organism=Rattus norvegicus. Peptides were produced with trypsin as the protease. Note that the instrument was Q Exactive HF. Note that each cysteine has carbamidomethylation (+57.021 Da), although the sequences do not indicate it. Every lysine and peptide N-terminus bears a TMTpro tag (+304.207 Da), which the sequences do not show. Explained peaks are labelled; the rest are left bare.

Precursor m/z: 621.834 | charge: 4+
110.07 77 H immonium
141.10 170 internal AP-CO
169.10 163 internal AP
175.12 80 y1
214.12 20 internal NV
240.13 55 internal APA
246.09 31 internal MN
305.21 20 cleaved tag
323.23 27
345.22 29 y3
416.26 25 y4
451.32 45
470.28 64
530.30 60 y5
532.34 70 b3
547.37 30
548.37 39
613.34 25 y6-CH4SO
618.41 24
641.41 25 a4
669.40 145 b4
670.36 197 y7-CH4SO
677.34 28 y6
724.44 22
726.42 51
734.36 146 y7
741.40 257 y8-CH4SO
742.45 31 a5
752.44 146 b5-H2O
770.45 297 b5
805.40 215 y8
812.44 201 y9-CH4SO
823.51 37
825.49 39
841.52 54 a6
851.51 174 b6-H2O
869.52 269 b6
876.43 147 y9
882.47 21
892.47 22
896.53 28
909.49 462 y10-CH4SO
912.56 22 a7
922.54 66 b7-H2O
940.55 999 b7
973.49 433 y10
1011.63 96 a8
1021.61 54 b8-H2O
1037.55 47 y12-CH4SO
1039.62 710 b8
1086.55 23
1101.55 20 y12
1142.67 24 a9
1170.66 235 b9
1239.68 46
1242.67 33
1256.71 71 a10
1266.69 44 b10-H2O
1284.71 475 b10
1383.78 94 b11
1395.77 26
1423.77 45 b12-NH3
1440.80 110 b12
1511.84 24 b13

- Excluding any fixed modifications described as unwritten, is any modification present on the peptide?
  Yes, report oxidation on M18.

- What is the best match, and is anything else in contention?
  1. GGLHTVAVMNVGAPAAGM[Oxidation]NAAVR | 0.99

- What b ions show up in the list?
  b3, b4, b5, b6, b7, b8, b9, b10, b11, b12 and b13.

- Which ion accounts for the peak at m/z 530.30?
  m/z 530.30 represents y5, namely the last 5 residues (NAAVR), charge 1+.

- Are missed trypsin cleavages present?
  The peptide contains none.

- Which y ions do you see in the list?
  y1, y3, y4, y5, y6, y7, y8, y9, y10 and y12.